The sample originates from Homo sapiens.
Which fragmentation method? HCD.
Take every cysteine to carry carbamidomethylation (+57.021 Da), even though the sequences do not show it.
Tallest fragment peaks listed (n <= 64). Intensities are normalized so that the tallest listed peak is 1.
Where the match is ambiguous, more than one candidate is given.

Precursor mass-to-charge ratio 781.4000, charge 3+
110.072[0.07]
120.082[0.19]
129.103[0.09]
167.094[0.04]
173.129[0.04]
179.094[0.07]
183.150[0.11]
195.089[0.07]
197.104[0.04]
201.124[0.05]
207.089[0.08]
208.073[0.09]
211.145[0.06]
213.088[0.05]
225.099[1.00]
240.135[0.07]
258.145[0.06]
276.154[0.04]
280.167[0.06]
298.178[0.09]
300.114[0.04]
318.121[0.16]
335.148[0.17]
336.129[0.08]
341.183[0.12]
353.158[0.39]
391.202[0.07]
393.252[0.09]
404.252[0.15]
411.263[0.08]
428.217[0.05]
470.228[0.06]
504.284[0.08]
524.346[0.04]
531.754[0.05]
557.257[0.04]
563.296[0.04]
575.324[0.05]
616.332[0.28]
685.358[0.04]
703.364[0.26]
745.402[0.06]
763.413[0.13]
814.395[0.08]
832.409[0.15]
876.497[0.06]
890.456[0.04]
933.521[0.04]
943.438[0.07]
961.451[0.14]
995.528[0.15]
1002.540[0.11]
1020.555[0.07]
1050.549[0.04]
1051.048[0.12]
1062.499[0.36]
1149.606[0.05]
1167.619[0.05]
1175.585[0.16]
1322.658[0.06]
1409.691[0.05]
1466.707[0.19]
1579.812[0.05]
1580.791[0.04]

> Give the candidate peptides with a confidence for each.
SHQPISLLGSFLTEESPDKEK
Assignment confidence: very high

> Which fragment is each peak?
110.072: imm. H
120.082: imm. F
129.103: y1-H2O
173.129: int. IS-CO
183.150: int. PI-CO
197.104: a2
201.124: int. IS
207.089: b2-H2O
211.145: int. PI
213.088: int. PD
225.099: b2
258.145: y2-H2O
276.154: y2
280.167: int. PIS-H2O
298.178: int. PIS
335.148: b3-H2O
336.129: b3-NH3
341.183: int. PDK
353.158: b3
404.252: y3
411.263: int. PISL
428.217: int. SPDK
470.228: int. PDKE
524.346: int. PISLL
531.754: y9(2+)
563.296: b5
616.332: y5
685.358: y6-H2O
703.364: y6
745.402: b7-H2O
763.413: b7
814.395: y7-H2O
832.409: y7
876.497: b8
890.456: y16(2+)
933.521: b9
943.438: y8-H2O
961.451: y8
995.528: y18(2+)
1002.540: b10-H2O
1020.555: b10
1050.549: y19-H2O(2+)
1051.048: y19-NH3(2+)
1062.499: y9
1149.606: b11-H2O
1167.619: b11
1175.585: y10
1322.658: y11
1409.691: y12
1466.707: y13

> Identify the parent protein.
Rho guanine nucleotide exchange factor 35 (ARHGEF35, A5YM69), residues 459 to 479.

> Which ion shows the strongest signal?
m/z: 225.099 | Ion: b2 | Description: the first 2 residues (SH), charge 1+